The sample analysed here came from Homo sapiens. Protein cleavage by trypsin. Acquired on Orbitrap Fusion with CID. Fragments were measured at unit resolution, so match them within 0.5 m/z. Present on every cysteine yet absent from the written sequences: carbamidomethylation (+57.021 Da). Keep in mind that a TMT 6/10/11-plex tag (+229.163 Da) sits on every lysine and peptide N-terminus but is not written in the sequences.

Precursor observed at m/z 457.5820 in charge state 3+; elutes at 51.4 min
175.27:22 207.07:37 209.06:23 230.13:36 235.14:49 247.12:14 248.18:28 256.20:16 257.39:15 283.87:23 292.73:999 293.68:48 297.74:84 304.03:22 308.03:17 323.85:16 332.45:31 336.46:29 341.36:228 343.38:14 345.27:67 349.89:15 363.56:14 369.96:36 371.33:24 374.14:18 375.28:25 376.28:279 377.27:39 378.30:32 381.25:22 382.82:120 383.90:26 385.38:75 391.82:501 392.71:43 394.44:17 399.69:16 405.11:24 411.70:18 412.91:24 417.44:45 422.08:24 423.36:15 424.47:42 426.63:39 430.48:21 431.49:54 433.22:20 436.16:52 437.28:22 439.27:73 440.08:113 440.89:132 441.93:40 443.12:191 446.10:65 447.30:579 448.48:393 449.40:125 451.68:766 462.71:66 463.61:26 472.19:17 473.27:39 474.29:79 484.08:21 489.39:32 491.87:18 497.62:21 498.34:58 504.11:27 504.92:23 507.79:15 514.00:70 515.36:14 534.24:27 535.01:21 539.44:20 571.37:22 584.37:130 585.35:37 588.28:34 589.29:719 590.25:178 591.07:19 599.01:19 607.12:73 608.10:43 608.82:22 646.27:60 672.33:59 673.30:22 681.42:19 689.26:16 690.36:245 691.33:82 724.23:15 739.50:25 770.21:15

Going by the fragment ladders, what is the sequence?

Precursor record: m/z 457.5820 | charge 3+ | neutral mass 1369.724 Da.

The y series goes from the C-terminus, and its starting value is water plus a proton (19.018):
y1 376.28: +357.26 = K(+229.16)
y2 447.30: +71.02 = A
y3 584.37: +137.07 = H
Gap between the last y ion and the whole peptide (MH+): 786.36 = an unread stretch

Reading from the N-terminal end, the b series starts at a proton (1.007):
b1 345.27: +344.26 = D with the terminal +229.16
b2 474.29: +129.02 = E
b3 589.29: +115.00 = D
b4 690.36: +101.07 = T

From b 690.36, y 584.37 and the neutral mass: 97.01 = P

The peptide DEDTPHAK is the match, with a theoretical mass of 1369.724 Da.

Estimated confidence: 99%
Annotation:
376.28	y1
447.30	y2
584.37	y3
292.73	y3^2+
341.36	y4^2+
391.82	y5^2+
345.27	b1
474.29	b2
589.29	b3
690.36	b4
382.82	y5-H2O^2+
451.68	p-H2O^3+
377.27	y1 isotope
585.35	y3 isotope
590.25	b3 isotope
691.33	b4 isotope